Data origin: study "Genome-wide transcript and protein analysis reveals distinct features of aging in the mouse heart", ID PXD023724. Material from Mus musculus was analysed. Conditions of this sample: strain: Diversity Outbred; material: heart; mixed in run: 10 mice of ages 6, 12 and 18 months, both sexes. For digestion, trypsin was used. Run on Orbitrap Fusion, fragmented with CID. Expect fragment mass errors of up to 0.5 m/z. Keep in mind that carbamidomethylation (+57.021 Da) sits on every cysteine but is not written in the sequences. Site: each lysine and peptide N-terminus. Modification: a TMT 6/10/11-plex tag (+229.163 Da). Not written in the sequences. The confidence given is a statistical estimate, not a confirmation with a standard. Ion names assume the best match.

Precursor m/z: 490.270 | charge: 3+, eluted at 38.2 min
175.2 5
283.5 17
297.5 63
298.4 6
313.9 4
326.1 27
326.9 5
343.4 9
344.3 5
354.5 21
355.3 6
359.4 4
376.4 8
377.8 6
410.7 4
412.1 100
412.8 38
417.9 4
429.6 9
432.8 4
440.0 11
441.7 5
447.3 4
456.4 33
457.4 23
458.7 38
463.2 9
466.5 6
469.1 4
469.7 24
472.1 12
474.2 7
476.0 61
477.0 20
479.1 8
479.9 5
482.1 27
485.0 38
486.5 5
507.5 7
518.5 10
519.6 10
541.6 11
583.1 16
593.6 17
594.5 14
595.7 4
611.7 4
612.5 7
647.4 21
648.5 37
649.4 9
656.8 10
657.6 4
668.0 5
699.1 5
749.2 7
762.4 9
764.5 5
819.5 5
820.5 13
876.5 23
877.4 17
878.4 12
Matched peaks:
175.2: y1
297.5: b3²⁺
326.1: b4²⁺
343.4: b1
354.5: b5²⁺
376.4: y10³⁺
412.1: b6²⁺
456.4: b2
476.0: b7²⁺
507.5: y9²⁺
518.5: y4
593.6: b3
647.4: y5
762.4: y6
819.5: y7
876.5: y8
877.4: y8+i
Peptide: LIHGGN(deam)EETLR, 95%
PTMs: deamidation on N6
Molecular formula: C60[13C]4H106N17[15N]O21
Theoretical neutral mass: 1467.7884 Da
Explained intensity: 45%
Cleavages seen: 8 of 10
Organism: Mus musculus